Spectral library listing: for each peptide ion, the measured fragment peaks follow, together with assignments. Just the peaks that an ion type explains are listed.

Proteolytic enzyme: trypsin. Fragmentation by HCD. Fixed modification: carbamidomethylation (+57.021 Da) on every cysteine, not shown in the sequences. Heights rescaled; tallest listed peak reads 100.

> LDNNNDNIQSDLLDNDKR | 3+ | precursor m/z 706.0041
175.120 39 y1+
201.124 39 a2+
229.119 47 b2+
230.076 19 int(DN)
303.215 90 y2+
316.150 13 int(SDL)
343.166 16 b3+
532.285 40 y4+
593.300 15 y10-H2O++
602.307 23 y10++
647.315 79 y5+
658.847 17 y11++
760.398 84 y6+
783.287 19 b7-NH3+
800.326 20 b7+
830.402 16 y14++
873.483 38 y7+
887.431 18 y15++
988.504 21 y8+
1075.540 100 y9+
1186.564 22 y10-NH3+
1203.599 62 y10+
1316.694 16 y11+
Certainty: 99%

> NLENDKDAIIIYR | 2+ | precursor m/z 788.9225
175.119 22 y1+
200.140 100 a2+
211.108 5 b2-NH3+
228.135 47 b2+
230.078 7 int(ND)
243.133 8 int(LE)
244.093 5 int(EN)
321.157 7 y2-NH3+
338.184 17 y2+
340.152 5 b3-NH3+
357.177 21 b3+
451.265 20 y3+
471.229 5 b4+
496.304 5 y8++
564.354 27 y4+
610.832 16 y10++
666.351 10 y11-H2O++
666.852 10 y11-NH3++
675.359 24 y11++
677.440 14 y5+
731.897 15 y12++
748.476 32 y6+
780.408 27 precursor-NH3++
829.378 7 b7+
863.497 58 y7+
991.605 30 y8+
1106.623 28 y9+
1203.637 15 y10-NH3+
1220.668 48 y10+
1331.707 5 y11-H2O+
1332.690 13 y11-NH3+
1349.710 36 y11+
Certainty: 99%

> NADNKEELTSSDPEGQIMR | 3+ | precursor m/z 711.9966
158.093 20 a2+
161.093 3 int(TS-CO)
171.076 4 int(TS-H2O)
175.119 9 y1+
186.087 13 b2+
189.087 3 int(TS)
199.109 6 int(PE-CO)
215.141 3 int(LT)
227.103 7 int(PE)
306.160 5 y2+
391.148 4 int(TSSD)
412.184 4 int(PEGQ)
415.714 42 y7++
419.242 5 y3+
499.234 3 b9-H2O++
587.297 4 y5-NH3+
604.325 29 y5+
655.277 2 b6-NH3+
672.295 3 b6+
733.366 16 y6+
801.342 14 b7+
812.403 3 y7-H2O+
813.387 4 y7-NH3+
830.420 100 y7+
914.421 13 b8+
945.447 13 y8+
997.455 4 b9-H2O+
1015.476 6 b9+
1032.480 11 y9+
1101.492 3 y10-H2O+
1102.488 3 b10+
1119.505 13 y10+
1220.546 5 y11+
Certainty: 99%